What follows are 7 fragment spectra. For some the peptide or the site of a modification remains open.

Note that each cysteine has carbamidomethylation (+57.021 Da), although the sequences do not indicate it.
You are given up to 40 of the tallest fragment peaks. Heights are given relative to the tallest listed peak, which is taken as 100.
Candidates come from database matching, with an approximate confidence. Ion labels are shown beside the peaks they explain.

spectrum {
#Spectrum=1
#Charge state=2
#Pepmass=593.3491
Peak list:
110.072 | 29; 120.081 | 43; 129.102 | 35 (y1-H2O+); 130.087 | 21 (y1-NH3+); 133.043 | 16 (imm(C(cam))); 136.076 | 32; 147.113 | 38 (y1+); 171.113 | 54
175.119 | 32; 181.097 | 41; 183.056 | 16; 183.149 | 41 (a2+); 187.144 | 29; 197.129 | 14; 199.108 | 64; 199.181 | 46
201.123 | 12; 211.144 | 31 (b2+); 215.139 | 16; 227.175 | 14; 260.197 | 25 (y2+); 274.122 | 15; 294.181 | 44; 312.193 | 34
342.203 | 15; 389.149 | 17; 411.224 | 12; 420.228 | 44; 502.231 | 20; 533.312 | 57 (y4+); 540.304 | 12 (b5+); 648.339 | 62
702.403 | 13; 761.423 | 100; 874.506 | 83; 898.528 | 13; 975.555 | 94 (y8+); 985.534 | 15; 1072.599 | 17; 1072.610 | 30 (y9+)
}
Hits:
1. LPLESLCLLK (highly likely)
Modified residues: only the fixed ones | Theoretical neutral mass: 1184.6839 Da | Error: -0.2 ppm | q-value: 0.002 | Protein's organism: Spodoptera frugiperda | Order taken from the database: L3-S5, C7-L8

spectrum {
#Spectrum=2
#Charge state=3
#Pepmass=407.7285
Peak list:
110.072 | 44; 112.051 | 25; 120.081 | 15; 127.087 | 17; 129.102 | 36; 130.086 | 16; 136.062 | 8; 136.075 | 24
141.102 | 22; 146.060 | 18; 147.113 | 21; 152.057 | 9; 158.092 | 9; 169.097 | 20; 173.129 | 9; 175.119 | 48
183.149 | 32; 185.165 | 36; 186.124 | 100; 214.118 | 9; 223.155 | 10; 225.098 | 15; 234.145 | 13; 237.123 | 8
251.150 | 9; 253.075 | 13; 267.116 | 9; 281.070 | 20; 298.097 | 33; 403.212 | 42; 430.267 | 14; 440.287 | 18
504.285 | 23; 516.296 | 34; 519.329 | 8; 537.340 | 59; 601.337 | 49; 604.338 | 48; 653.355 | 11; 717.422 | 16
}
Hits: unidentified

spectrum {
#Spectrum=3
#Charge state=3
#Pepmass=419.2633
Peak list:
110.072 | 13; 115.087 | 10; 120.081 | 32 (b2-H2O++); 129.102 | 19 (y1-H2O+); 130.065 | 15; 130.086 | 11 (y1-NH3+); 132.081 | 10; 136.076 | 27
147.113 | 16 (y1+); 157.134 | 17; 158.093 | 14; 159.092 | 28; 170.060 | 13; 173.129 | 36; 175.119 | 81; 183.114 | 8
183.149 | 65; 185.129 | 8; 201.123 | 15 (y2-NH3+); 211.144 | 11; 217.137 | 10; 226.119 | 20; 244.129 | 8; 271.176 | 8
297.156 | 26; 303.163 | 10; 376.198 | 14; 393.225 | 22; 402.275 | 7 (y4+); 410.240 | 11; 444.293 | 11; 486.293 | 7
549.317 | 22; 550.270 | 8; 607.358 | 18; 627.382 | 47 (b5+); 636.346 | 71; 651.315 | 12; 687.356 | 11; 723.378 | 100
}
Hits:
1. KQKELLNALAK (about even)

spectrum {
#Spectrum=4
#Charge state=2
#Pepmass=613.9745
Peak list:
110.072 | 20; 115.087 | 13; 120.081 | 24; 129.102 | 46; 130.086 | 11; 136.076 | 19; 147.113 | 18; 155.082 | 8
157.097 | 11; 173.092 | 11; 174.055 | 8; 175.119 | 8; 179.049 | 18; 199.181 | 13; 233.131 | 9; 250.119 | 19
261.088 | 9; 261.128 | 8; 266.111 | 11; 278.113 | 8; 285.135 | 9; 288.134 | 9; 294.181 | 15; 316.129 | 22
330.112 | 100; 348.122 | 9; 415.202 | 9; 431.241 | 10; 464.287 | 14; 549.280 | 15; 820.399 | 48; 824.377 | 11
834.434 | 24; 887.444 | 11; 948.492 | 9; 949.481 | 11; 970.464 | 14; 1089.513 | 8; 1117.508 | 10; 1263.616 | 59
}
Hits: no peptide assigned

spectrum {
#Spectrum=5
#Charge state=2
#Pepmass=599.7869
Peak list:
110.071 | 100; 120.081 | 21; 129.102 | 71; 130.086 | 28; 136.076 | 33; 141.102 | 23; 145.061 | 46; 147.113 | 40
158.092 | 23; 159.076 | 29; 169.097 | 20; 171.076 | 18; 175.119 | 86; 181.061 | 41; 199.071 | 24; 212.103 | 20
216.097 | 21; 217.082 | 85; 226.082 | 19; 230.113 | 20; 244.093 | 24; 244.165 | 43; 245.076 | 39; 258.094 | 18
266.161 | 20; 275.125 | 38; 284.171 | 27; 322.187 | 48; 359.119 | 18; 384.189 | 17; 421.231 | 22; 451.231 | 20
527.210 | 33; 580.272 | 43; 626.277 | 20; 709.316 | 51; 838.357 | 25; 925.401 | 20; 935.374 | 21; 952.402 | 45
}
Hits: not identified

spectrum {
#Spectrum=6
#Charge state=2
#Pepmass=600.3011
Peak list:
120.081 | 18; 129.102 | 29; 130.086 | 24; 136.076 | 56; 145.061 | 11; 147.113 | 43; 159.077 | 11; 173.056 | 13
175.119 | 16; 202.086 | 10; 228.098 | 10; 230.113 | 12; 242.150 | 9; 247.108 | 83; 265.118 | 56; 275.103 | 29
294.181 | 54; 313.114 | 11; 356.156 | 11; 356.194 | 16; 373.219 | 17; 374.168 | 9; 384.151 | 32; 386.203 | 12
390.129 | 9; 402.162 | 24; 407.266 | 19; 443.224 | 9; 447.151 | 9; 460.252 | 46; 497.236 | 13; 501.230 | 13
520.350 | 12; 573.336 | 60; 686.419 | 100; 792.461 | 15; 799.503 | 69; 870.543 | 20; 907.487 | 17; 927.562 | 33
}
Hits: not identified

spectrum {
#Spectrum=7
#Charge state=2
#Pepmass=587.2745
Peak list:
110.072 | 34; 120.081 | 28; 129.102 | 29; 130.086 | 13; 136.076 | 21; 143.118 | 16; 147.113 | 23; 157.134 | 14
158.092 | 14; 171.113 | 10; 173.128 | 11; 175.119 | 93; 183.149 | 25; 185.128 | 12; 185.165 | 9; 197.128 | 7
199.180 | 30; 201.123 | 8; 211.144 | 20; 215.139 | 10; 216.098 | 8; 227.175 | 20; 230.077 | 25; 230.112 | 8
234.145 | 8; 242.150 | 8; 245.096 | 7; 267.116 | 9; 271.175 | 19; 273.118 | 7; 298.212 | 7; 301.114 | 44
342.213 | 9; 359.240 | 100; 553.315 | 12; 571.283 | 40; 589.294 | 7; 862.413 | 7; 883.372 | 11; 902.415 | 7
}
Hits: no peptide assigned

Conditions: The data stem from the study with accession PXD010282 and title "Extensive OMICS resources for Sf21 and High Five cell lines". Species listed for the study: Spodoptera frugiperda and Trichoplusia ni. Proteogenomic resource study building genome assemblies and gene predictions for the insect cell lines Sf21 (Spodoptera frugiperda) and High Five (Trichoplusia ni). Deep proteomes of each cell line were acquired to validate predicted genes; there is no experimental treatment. The peptides result from digestion with trypsin. Multiply charged fragments may be listed at their singly charged m/z, since the data were charge-deconvoluted.